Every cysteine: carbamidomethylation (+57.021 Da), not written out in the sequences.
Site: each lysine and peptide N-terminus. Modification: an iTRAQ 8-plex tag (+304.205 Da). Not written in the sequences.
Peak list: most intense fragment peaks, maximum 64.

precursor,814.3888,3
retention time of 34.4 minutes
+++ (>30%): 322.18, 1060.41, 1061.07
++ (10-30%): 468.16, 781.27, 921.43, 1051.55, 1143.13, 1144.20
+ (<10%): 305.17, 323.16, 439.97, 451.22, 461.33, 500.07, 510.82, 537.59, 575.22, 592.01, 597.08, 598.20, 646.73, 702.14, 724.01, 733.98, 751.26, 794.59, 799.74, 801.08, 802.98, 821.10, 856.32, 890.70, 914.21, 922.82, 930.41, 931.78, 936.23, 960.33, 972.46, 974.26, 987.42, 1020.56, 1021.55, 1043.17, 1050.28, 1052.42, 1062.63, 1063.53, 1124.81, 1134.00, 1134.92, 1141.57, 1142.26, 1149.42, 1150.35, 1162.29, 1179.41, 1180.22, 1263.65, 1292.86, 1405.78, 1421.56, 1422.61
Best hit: YPWGLVEIENDSHCDFR 99%
PTMs: only the fixed ones
Error: +0.9 ppm
Share of listed intensity explained: 51%
Protein match: Cell division control protein 12 (CDC12, P32468)
Protein positions: 265-281
Precursor neutral mass: 2440.145 Da
Order not shown by the fragments: P2-W3, G4-L5, S12-H13, C14-D15
Labelled peaks: y2 (322.18), y4 (597.08), y6 (821.10), y7 (936.23), y8 (1050.28), y9 (1179.41), y10++ (646.73), y11 (1421.56), y16++ (987.42), b1 (468.16), b3 (751.26), b5 (921.43), b6 (1020.56), b7 (1149.42), b13++ (922.82), b15++ (1060.41), b16++ (1134.00), b15-H2O++ (1051.55), y4 iso1 (598.20), b6 iso1 (1021.55), b7 iso1 (1150.35), y9 iso1 (1180.22), y11 iso1 (1422.61)

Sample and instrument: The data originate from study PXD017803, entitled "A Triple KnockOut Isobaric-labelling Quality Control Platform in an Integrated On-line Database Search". Sample organism: Saccharomyces cerevisiae. The study presents a quality control platform for isobaric-tag (TMTpro) quantification built on a Triple Knock-Out yeast digest standard, in which knockout channels reveal ratio compression from ion interference. Labelled standard digests are acquired with different acquisition methods to compare interference and instrument performance. Digested with trypsin. Which fragmentation method? CID. Fragment masses are of low resolution, good to about 0.5 m/z.